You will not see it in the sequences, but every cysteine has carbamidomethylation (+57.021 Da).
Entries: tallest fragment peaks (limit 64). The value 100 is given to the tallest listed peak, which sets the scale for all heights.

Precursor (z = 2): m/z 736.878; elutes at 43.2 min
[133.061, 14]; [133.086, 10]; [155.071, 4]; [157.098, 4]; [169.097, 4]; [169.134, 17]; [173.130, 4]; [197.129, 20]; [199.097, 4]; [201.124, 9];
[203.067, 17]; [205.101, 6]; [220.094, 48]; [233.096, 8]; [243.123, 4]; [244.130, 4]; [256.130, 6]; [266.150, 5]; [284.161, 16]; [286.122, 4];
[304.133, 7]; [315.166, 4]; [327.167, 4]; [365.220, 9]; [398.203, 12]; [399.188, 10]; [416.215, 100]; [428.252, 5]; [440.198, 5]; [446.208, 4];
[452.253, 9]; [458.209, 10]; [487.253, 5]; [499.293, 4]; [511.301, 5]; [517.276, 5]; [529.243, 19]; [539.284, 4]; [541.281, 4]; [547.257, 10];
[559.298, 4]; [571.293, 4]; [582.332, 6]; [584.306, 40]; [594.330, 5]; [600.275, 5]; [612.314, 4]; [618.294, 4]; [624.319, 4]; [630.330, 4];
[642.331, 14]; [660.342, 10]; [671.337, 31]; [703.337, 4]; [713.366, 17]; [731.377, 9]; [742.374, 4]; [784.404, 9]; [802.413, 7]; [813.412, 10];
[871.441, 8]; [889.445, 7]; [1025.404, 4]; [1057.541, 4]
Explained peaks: {"133.061": "y1", "220.094": "y2", "416.215": "y4", "487.253": "y5", "584.306": "y6", "671.337": "y7", "742.374": "y8", "813.412": "y9", "233.096": "b2", "304.133": "b3", "547.257": "b6", "660.342": "b7", "731.377": "b8", "802.413": "b9", "889.445": "b10", "1057.541": "b12", "203.067": "y2-NH3", "398.203": "y4-H2O", "399.188": "y4-NH3", "286.122": "b3-H2O", "458.209": "b5-H2O", "529.243": "b6-H2O", "642.331": "b7-H2O", "713.366": "b8-H2O", "784.404": "b9-H2O", "871.441": "b10-H2O", "205.101": "a2", "169.097": "internal PA", "169.134": "internal PV-CO", "197.129": "internal PV", "244.130": "internal ATA", "256.130": "internal ASP", "266.150": "internal PAP", "284.161": "internal PVS", "315.166": "internal ATAA", "327.167": "internal AASP", "365.220": "internal PAPV", "452.253": "internal PAPVS"}
Shortlist:
1. TMATAALAASPAPVSN | confident
Mods: none | Formula: C62H105N17O22S | Theoretical neutral mass: 1471.7341 Da | Explained intensity: 82% | Cleavages seen: 11 of 15 | Source protein: Voltage-dependent L-type calcium channel subunit beta-1 (CACNB1, Q02641) | Organism: Homo sapiens | Measured neutral mass: 1471.741 Da | Order not fixed by the main ion series: T1-M2, T4-A6, P13-V14

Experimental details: Organism of origin: Homo sapiens. Precursors were fragmented using HCD.